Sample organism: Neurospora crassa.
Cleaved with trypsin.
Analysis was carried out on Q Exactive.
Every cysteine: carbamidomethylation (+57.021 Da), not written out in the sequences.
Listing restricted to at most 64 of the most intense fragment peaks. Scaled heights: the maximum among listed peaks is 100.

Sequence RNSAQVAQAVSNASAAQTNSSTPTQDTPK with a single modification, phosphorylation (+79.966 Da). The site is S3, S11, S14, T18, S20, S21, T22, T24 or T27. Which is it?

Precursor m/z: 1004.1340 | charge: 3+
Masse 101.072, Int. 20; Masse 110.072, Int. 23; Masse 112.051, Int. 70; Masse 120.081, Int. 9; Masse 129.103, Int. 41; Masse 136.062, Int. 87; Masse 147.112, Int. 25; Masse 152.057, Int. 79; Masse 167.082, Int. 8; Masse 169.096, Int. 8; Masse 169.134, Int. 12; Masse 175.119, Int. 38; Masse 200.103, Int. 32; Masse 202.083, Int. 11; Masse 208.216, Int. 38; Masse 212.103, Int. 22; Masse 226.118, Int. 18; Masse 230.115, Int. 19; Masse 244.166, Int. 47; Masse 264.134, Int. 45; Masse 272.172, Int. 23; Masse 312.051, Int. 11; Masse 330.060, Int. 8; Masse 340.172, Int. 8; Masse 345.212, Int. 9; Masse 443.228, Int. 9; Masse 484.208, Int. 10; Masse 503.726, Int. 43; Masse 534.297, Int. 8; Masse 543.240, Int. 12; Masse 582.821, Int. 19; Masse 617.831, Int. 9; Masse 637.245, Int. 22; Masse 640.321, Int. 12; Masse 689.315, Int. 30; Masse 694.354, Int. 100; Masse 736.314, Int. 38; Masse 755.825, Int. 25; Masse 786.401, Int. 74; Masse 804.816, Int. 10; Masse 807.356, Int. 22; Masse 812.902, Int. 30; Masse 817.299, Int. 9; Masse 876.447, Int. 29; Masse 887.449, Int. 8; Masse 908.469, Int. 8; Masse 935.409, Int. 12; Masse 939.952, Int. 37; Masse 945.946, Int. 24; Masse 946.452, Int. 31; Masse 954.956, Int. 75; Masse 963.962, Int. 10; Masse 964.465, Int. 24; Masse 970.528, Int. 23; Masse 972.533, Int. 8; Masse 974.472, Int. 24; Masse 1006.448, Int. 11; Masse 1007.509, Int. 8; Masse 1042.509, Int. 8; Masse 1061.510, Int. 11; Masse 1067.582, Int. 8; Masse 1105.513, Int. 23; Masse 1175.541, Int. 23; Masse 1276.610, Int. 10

Result: site S3, RNS(ph)AQVAQAVSNASAAQTNSSTPTQDTPK. b9++ at 503.726, b6 at 736.314 and b10 at 1105.513 will fit S3 but will not fit S11. The observation of b9++ at 503.726, b13++ at 689.315 and b6 at 736.314 is consistent with S3 and inconsistent with S14. A modification at S3 accounts for b9++ at 503.726, b13++ at 689.315 and b6 at 736.314, whereas one at T18 does not.

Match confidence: confident
Ions assigned:
| m/z | ion |
|---|---|
| 147.112 | y1 |
| 244.166 | y2 |
| 345.212 | y3 |
| 786.401 | y7 |
| 887.449 | y8 |
| 974.472 | y9 |
| 1061.510 | y10 |
| 1175.541 | y11 |
| 1276.610 | y12 |
| 637.245 | b5 |
| 736.314 | b6 |
| 807.356 | b7 |
| 935.409 | b8 |
| 1006.448 | b9 |
| 503.726 | b9++ |
| 1105.513 | b10 |
| 689.315 | b13++ |
| 129.103 | y1-H2O |
| 340.172 | b3-H3PO4 |
| 908.469 | b9-H3PO4 |
| 640.321 | b13-H3PO4++ |
| 212.103 | int(ASA-H2O) |
| 230.115 | int(ASA) |
| 543.240 | int(PTQDT) |
| 101.072 | Q immonium |